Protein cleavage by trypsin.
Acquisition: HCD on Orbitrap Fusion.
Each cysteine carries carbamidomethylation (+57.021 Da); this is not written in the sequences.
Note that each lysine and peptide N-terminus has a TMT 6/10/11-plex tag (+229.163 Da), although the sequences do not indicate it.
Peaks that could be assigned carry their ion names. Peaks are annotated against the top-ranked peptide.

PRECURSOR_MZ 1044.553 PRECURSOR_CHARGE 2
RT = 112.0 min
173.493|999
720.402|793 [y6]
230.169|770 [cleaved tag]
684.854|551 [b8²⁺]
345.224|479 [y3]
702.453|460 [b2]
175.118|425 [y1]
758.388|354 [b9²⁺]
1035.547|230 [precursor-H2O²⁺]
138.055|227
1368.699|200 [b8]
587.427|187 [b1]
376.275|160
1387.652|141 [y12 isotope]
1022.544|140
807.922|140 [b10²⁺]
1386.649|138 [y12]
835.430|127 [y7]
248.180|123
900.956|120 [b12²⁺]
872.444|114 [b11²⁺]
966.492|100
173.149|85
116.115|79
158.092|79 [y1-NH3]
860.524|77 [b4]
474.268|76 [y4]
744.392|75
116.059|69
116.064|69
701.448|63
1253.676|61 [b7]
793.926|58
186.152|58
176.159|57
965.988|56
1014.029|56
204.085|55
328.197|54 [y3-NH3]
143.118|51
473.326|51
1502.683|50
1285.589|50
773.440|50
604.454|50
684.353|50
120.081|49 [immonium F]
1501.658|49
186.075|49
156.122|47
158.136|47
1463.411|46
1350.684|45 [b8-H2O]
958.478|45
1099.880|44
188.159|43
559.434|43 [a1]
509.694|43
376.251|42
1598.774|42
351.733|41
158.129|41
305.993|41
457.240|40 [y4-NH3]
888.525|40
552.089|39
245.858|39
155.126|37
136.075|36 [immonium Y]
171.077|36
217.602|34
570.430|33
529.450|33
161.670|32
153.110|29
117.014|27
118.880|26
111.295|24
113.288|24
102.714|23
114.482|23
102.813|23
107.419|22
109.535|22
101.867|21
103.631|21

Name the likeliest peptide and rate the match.
* KDTGTYEDFVEGLR | 99%

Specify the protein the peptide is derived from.
Myosin light chain 3 (CCDC12, A0A8D1Q231), residues 193 to 206 (other genes whose proteins hold it: 3).

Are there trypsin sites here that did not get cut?
1 left uncut: after K1.